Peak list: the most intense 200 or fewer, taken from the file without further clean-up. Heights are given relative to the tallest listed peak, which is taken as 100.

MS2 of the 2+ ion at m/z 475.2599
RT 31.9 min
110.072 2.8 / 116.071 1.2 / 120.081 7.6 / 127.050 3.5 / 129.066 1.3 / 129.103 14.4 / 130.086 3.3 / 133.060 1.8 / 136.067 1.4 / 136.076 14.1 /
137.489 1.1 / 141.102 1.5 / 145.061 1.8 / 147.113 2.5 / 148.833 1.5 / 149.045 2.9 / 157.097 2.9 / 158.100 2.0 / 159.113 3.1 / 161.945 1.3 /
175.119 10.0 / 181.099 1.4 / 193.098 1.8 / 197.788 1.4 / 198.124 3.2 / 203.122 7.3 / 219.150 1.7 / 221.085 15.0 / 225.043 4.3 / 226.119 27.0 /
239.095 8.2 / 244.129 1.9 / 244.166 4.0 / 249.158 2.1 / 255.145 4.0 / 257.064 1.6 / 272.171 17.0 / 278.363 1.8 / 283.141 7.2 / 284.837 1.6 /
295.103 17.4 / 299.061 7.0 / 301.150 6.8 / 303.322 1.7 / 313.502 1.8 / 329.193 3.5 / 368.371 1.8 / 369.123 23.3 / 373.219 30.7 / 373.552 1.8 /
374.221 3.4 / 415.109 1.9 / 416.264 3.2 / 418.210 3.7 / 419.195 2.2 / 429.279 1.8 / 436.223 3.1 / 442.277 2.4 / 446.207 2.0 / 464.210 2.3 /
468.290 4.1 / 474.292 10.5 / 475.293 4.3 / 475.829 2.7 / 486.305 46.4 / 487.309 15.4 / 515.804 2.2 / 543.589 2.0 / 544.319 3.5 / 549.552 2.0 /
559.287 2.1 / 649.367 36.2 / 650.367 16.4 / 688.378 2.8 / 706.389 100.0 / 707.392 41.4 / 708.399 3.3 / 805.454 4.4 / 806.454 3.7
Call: GSVGYLTPR (confidence 99%)
Precursor mass error: +2.5 ppm
Explained intensity: 69%
Bonds covered: 7 of 8
Source protein: Mediator of RNA polymerase II transcription subunit 1 (MED1, Q15648)
Neutral mass: 948.505 Da
Residues whose order the peaks leave open: G1-S2
Annotation:
706.389 → y6
486.305 → y4
707.392 → y6 13C
649.367 → y5
373.219 → y3
226.119 → b3-H2O
272.171 → y2
650.367 → y5 13C
487.309 → y4 13C
129.103 → internal VG-CO
136.076 → imm(Y)
175.119 → y1
283.141 → b4-H2O
301.150 → b4
805.454 → y7
468.290 → y4-H2O
255.145 → y2-NH3
806.454 → y7 13C
127.050 → b2-H2O
374.221 → y3 13C
708.399 → y6 13C2
157.097 → internal VG
688.378 → y6-H2O
464.210 → b5
559.287 → b6-H2O
446.207 → b5-H2O
244.129 → b3
145.061 → b2

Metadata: Organism(s): Homo sapiens. How were the ions fragmented? By HCD.